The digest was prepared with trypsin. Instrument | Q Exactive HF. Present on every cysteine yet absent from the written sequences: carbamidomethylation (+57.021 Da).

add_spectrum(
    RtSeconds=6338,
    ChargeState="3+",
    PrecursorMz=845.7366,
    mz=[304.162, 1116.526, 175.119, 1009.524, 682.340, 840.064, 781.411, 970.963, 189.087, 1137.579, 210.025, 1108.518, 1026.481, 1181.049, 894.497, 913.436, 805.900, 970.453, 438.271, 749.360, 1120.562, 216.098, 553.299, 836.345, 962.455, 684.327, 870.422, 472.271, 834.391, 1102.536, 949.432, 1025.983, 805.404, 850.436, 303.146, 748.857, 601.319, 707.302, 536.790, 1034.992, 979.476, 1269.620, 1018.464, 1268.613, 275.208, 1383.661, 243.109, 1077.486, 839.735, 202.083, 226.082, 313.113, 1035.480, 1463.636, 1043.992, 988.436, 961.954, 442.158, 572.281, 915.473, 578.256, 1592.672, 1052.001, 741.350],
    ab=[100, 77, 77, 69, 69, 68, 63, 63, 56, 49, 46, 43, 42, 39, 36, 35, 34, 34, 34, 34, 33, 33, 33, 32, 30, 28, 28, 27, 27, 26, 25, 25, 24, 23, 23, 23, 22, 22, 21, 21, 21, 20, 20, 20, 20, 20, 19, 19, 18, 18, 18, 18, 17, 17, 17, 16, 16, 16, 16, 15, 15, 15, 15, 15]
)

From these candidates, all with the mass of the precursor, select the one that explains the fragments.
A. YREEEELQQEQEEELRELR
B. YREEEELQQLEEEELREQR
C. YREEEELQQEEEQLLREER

C - YREEEELQQEEEQLLREER. Matching the b and y ions to the spectrum gives 12 for A, 11 for B and 19 for C.

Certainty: 0.99
Fragment ions:
175.119,y(1)
303.146,b(2)-NH3
304.162,y(2)
472.271,y(7)^2
536.790,y(8)^2
572.281,y(4)-NH3
578.256,b(4)
601.319,y(9)^2
707.302,b(5)
836.345,b(6)
839.735,parent-H2O^3
840.064,parent-NH3^3
850.436,y(13)^2
949.432,b(7)
970.963,y(15)-NH3^2
979.476,y(15)^2
1034.992,y(16)-H2O^2
1035.480,y(16)-NH3^2
1043.992,y(16)^2
1052.001,b(16)^2
1077.486,b(8)
1108.518,y(17)^2
1116.526,b(17)^2
1181.049,b(18)^2
1463.636,b(11)
1592.672,b(12)